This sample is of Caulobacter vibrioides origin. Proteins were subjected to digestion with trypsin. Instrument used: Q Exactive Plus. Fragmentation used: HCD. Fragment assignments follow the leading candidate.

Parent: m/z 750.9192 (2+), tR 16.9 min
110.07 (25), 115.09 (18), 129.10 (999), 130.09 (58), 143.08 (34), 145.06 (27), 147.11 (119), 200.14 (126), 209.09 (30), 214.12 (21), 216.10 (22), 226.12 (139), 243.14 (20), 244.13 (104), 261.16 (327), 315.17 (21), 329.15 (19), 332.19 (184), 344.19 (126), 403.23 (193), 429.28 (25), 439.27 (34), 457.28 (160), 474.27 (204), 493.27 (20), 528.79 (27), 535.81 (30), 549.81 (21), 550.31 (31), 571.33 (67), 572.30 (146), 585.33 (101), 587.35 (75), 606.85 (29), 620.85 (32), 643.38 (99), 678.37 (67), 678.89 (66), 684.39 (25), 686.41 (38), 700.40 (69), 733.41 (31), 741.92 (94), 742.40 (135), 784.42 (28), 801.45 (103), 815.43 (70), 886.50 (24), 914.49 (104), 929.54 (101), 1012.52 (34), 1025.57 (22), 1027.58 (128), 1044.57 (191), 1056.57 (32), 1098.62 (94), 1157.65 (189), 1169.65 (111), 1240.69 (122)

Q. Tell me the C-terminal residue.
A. Lysine, K.

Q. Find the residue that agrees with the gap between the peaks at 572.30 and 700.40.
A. A residue mass of 128.09, that of lysine (K), matches the observed gap of 128.10.

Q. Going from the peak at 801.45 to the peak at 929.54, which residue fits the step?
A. Taking the difference yields 128.09, in agreement with lysine (K), residue mass 128.09.

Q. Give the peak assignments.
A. 129.10 y1-H2O, 261.16 y2, 474.27 y5, 403.23 y4, 1044.57 y10, 1157.65 y11, 332.19 y3, 457.28 b5, 572.30 b6, 742.40 prec-NH3^2, 1027.58 b10, 344.19 b4, 200.14 internal AK, 1240.69 b13, 147.11 y1, 1169.65 b12, 914.49 b9, 244.13 y2-NH3, 801.45 y8, 585.33 b12^2, 929.54 y9, 643.38 y12^2, 1098.62 b11, 741.92 prec-H2O^2, 587.35 y6, 815.43 b8, 700.40 b7, 678.89 y13^2, 130.09 y1-NH3, 686.41 y7, 439.27 b5-H2O, 143.08 internal AA, 620.85 b13^2, 784.42 y8-NH3, 145.06 b2, 429.28 a5, 886.50 a9, 216.10 b3, 214.12 internal AAA, 549.81 b11^2, 315.17 y3-NH3, 243.14 y2-H2O, 115.09 internal AA-CO

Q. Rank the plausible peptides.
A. SGAKLDKDVIAAANK
Conf.: probable

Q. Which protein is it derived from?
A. D-3-phosphoglycerate dehydrogenase (CCNA_03322, A0A0H3CCT7), residues 52 to 66.

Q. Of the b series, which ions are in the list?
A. b2, b3, b4, b5, b6, b7, b8, b9, b10, b11, b12 and b13.